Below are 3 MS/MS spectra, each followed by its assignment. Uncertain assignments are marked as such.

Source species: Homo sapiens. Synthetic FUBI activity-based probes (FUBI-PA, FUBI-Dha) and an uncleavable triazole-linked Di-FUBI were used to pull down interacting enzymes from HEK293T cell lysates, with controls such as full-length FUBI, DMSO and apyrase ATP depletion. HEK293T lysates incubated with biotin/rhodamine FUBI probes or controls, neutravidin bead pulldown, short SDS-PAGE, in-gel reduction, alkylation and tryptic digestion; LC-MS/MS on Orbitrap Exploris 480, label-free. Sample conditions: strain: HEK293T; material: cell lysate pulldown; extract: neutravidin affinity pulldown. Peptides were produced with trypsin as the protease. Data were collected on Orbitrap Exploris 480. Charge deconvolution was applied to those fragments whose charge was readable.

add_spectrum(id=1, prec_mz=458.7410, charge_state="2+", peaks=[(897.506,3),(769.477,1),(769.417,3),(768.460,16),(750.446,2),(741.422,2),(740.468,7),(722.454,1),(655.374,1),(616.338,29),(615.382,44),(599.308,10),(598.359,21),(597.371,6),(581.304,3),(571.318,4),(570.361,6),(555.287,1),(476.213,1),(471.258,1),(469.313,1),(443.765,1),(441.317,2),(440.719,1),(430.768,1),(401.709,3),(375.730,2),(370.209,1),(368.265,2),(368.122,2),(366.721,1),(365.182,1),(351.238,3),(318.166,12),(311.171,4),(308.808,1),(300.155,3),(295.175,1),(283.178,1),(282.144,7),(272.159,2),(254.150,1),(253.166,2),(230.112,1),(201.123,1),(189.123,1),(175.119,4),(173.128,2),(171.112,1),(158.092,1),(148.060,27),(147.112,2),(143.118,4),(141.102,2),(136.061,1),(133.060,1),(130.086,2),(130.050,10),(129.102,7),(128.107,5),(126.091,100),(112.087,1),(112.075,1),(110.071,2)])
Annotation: 148.060 y1, 318.166 y3, 201.123 b2, 272.159 b3, 471.258 b5, 599.308 b6, 769.417 b8, 130.050 y1-H2O, 300.155 y3-H2O, 254.150 b3-H2O, 581.304 b6-H2O, 173.128 a2, 571.318 a6, 741.422 a8
Best candidate: LSAQAQVAE
Estimated confidence: probable
Also possible: none in contention
Modified residues: none | Elemental formula: C38H65N11O15 | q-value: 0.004

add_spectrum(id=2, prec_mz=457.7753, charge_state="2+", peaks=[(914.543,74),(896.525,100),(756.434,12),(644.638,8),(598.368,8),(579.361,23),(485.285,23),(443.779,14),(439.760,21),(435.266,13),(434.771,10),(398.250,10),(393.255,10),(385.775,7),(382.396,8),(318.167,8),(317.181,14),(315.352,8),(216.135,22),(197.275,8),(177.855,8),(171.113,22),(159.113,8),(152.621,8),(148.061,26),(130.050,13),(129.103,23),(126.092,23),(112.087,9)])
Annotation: 317.181 y3, 398.250 b3, 485.285 b4, 598.368 b5, 914.543 precursor, 112.087 Imm-R-NH3
Best candidate: QIRSLVQA
Estimated confidence: outside chance
Also possible: none in contention

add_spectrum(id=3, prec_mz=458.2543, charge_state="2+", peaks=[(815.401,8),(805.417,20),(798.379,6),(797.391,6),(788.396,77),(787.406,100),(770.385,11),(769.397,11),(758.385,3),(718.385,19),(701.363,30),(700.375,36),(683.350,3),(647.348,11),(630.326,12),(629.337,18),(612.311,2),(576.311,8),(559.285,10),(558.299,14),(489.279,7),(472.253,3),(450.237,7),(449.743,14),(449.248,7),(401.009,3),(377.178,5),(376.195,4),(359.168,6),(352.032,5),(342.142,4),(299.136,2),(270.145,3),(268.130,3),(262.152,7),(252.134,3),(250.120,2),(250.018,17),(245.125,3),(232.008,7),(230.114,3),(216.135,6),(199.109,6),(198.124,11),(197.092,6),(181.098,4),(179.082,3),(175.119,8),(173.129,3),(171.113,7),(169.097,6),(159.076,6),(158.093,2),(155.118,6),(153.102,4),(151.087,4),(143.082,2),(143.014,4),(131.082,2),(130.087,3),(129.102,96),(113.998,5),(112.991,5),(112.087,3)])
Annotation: 787.406 y6, 769.397 b6, 129.102 y1-H2O, 130.087 y1-NH3, 770.385 y6-NH3, 376.195 b6-H2O^2, 449.248 precursor-H2O^2, 449.743 precursor-NH3^2, 112.087 Imm-R-NH3
Best candidate: KYARVEK with a sodium ion in place of a proton (+21.982 Da) (unlocalised)
Estimated confidence: outside chance
Also possible: KSAFATYK, outside chance